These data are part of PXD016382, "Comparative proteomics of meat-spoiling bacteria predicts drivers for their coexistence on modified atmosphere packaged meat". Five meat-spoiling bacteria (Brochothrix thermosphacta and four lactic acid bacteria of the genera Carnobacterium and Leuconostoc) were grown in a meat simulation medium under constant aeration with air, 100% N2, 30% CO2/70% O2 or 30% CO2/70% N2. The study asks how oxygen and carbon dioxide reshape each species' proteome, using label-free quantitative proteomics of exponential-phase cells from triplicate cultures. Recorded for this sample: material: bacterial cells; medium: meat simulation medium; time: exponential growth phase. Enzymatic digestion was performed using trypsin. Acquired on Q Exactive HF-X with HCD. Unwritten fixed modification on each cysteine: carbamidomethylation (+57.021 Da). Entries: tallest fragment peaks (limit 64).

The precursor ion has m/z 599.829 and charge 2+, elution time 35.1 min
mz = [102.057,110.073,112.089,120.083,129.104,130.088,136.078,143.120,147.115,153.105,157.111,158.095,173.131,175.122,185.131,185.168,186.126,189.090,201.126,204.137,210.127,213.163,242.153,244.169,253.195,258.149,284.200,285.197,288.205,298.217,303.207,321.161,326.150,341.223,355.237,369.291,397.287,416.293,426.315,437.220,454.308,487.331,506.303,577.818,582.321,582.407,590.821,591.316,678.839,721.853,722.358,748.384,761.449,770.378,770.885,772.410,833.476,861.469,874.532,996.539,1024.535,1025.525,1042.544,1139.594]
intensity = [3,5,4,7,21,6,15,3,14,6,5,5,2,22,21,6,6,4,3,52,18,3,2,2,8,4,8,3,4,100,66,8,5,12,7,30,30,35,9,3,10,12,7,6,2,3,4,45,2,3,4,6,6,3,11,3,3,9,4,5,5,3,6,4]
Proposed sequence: RGNVYTGLYR (0.99)
Mods: none; Calculated mass: 1197.6255 Da; Share of listed intensity explained: 20%; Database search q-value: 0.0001; Source protein: tRNA (Adenosine(37)-N6)-threonylcarbamoyltransferase complex dimerization subunit type 1 TsaB (tsaB, A0AAW9K3N9); Protein positions: 118-127; Protein's organism: Carnobacterium maltaromaticum; Order not fixed by the main ion series: G2-V4, Y5-G7
Fragment assignments: 112.09 -> imm(R-NH3) | 136.08 -> imm(Y) | 157.11 -> y1-H2O | 158.10 -> y1-NH3 | 175.12 -> y1 | 321.16 -> y2-NH3 | 590.82 -> p-H2O++ | 591.32 -> p-NH3++ | 748.38 -> b7 | 772.41 -> y6 | 833.48 -> a8 | 861.47 -> b8 | 996.54 -> a9 | 1024.54 -> b9 | 1025.53 -> y9-NH3 | 1042.54 -> y9